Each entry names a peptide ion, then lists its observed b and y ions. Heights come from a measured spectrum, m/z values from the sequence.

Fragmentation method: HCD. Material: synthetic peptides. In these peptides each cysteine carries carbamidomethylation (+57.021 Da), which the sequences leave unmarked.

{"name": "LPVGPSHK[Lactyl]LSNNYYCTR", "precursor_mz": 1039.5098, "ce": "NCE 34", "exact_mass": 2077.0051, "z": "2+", "data": [[175.119, 100, "y1"], [211.144, 44, "b2"], [276.167, 10, "y2"], [367.234, 22, "b4"], [436.197, 23, "y3"], [688.378, 16, "b7"], [884.907, 20, "y14²⁺"], [888.494, 32, "b8"], [1768.807, 21, "y14"]]}

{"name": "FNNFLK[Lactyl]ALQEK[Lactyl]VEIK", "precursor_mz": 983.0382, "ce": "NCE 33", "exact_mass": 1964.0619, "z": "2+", "data": [[147.113, 50, "y1"], [260.197, 26, "y2"], [262.119, 78, "b2"], [376.162, 70, "b3"], [389.239, 18, "y3"], [488.308, 17, "y4"], [523.230, 17, "b4"], [636.314, 17, "b5"], [817.467, 23, "y6"], [945.525, 28, "y7"], [1058.609, 40, "y8"], [1129.646, 100, "y9"], [1329.762, 59, "y10"], [1442.846, 34, "y11"]]}

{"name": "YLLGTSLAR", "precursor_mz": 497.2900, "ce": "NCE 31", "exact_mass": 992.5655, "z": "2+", "data": [[175.119, 13, "y1"], [274.164, 1, "y5²⁺"], [277.155, 38, "b2"], [359.240, 2, "y3"], [390.239, 2, "b3"], [415.758, 1, "y8²⁺"], [446.272, 5, "y4"], [547.320, 9, "y5"], [604.341, 54, "y6"], [717.425, 100, "y7"], [830.509, 7, "y8"]]}